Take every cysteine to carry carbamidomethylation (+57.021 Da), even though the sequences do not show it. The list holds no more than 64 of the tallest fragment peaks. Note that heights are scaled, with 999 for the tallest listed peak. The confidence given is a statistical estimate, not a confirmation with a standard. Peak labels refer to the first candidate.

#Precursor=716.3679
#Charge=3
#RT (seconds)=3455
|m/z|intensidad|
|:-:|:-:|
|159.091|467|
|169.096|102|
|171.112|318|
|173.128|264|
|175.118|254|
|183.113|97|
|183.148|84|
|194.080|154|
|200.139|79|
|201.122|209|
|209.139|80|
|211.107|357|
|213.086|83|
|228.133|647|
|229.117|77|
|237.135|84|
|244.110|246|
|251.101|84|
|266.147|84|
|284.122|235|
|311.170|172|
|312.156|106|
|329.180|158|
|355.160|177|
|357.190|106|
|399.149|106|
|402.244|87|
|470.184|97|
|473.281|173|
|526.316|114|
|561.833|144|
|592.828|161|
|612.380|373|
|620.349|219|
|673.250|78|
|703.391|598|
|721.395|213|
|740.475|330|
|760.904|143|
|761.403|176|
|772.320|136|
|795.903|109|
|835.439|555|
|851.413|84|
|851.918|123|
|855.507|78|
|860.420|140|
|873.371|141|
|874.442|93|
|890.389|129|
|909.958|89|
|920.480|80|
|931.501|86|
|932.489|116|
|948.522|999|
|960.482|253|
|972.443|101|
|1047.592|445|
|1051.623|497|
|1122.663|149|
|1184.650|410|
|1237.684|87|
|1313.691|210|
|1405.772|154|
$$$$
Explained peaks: y1 at 175.118; y3 at 402.244; y4 at 473.281; y5 at 620.349; y6 at 721.395; y7 at 835.439; y8 at 948.522; y9 at 1047.592; y10 at 1184.650; y10++ at 592.828; y11 at 1313.691; y13++ at 795.903; y14++ at 860.420; y15++ at 909.958; y16++ at 960.482; b2 at 228.133; b3 at 329.180; y6-H2O at 703.391; y8-NH3 at 931.501; y14-H2O++ at 851.413; b2-NH3 at 211.107; b3-H2O at 311.170; b3-NH3 at 312.156; a2 at 200.139; internal-TV-CO at 173.128; internal-TV-H2O at 183.113; internal-TV at 201.122; internal-HV-CO at 209.139; internal-VE at 229.117; internal-HV at 237.135; y14-H2O++ M+1 at 851.918
Rank 1: VQTVENYEHVLNTFAQVR (confidence 99%)
Molecular formula: C95H147N27O30; Theoretical neutral mass: 2146.0807 Da; Precursor error: +0.5 ppm; Explained intensity: 58%; From protein: 2-dehydro-3-deoxy-phosphogluconate aldolase (PTTT1_LOCUS46419, A0A8J9XBQ2); Position in protein: 32-49; Organism: Phaeodactylum tricornutum; Neutral mass: 2146.082 Da

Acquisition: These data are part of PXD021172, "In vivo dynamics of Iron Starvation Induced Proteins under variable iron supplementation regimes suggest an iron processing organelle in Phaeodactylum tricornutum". Sample source (organism): Phaeodactylum tricornutum. Experimental condition: material: cells. The proteins had been digested by trypsin. Acquisition was done on Q Exactive Plus.